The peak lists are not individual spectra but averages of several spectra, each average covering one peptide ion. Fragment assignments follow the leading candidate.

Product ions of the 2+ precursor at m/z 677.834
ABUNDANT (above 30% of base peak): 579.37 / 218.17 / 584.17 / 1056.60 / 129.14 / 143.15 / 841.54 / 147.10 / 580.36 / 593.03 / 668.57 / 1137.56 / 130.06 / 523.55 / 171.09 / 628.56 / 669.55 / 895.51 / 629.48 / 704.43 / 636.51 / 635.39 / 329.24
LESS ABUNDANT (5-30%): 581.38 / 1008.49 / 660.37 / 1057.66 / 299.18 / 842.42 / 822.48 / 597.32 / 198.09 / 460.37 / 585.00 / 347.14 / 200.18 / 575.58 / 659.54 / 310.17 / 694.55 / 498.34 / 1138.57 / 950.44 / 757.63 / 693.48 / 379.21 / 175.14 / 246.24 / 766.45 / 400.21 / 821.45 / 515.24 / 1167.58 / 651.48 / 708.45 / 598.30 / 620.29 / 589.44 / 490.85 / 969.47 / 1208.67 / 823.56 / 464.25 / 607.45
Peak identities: 147.10 (y1); 218.17 (y2); 347.14 (y3); 460.37 (y4); 589.44 (y5); 704.43 (y6); 841.54 (y7); 969.47 (y8); 1056.60 (y9); 593.03 (y10^2); 171.09 (b2); 299.18 (b3); 651.48 (b6); 766.45 (b7); 895.51 (b8); 1008.49 (b9); 1137.56 (b10); 1208.67 (b11); 129.14 (y1-18); 200.18 (y2-18); 329.24 (y3-18); 1167.58 (y10-17); 143.15 (a2); 668.57 (precursor-18^2); 842.42 (y7 iso1); 1057.66 (y9 iso1); 1138.57 (b10 iso1)
Putative peptide: GIQSQHDEIEAK
Confidence in the match: 0.99
Formula: C56H91N17O22
Matched intensity: 49%

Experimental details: Sample source (organism): Zea mays. Fragmentation method: HCD. Fragments were measured at unit resolution, so match them within 0.5 m/z.